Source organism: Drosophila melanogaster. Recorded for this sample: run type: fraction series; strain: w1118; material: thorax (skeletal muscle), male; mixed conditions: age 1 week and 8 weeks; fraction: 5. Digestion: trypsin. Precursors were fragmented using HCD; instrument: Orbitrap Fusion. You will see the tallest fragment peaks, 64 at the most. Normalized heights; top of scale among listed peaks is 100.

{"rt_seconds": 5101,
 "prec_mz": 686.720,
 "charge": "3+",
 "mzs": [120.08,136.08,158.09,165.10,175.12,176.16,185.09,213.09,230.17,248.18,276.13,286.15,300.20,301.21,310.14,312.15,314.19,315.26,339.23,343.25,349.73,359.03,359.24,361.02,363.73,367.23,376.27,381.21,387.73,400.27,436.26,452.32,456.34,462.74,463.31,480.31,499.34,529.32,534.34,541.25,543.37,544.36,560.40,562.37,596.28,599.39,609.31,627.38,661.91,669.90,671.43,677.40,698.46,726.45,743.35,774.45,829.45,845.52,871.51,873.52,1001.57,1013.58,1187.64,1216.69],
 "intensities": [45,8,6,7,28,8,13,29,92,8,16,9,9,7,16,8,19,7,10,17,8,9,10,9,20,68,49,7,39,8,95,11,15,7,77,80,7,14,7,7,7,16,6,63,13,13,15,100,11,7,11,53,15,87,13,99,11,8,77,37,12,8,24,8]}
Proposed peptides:
1) (+229.16)-HIFVFQADPPDVSK(+229.16)	99%
PTMs: a TMT 6/10/11-plex tag on the N-terminus and a TMT 6/10/11-plex tag on K14
Calculated monoisotopic mass: 2057.1352 Da
Intensity explained: 80%
Cleavages seen: 12 of 13
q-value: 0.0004
Protein: Histone chaperone asf1 (asf1, Q9V464)
Residues: 70-83
Protein's organism: Drosophila melanogaster
Observed mass: 2057.138 Da
Residues the ladder does not order: A7-D8
Fragment ions:
ion	m/z
immonium F	120.08
int(DP-CO)	185.09
int(DP)	213.09
cleaved tag	230.17
int(FQ)	276.13
int(DPP)	310.14
int(PDV)	312.15
b3^2	314.19
a1	339.23
b4^2	363.73
b1	367.23
y1	376.27
y5^2	387.73
y6^2	436.26
a2	452.32
y2	463.31
b2	480.31
y3-H2O	544.36
y3	562.37
a3	599.39
b3	627.38
y4	677.40
a4	698.46
b4	726.45
y5	774.45
a5	845.52
y6	871.51
b5	873.52
b6	1001.57
b8	1187.64